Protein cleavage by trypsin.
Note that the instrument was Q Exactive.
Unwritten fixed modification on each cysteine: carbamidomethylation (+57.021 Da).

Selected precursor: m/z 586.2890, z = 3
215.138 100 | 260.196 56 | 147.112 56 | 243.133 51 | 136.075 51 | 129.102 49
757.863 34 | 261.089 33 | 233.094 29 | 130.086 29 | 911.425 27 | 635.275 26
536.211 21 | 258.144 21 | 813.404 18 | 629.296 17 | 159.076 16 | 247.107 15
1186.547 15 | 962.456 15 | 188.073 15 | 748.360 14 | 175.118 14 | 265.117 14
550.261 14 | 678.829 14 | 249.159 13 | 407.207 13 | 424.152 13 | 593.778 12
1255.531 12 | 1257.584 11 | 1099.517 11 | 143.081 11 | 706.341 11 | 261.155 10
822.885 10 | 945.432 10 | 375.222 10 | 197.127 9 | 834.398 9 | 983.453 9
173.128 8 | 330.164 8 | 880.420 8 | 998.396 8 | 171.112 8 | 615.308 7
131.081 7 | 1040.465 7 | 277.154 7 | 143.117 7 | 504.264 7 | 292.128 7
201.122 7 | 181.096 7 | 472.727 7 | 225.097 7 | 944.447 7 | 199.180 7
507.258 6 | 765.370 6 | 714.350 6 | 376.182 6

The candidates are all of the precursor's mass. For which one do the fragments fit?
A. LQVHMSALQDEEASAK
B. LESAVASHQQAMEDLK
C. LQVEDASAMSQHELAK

B = LESAVASHQQAMEDLK. Matches among the b and y ions: 1 for A, 18 for B and 2 for C.

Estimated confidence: secure, 99%
Identified fragments:
215.138  a2
260.196  y2
147.112  y1
243.133  b2
129.102  y1-H2O
757.863  y14++
261.089  ME internal
233.094  ME-CO internal
130.086  y1-NH3
258.144  SAV internal
629.296  y11++
159.076  SA internal
1186.547  y10
962.456  y8
550.261  y9++
678.829  y12++
593.778  y10++
1257.584  y11
1099.517  y9
706.341  y6
945.432  y8-NH3
375.222  y3
834.398  y7
330.164  b3
171.112  AV internal
131.081  SA-CO internal
143.117  AV-CO internal
504.264  y4
472.727  y8-H2O++
225.097  SH internal
944.447  y8-H2O
714.350  y13++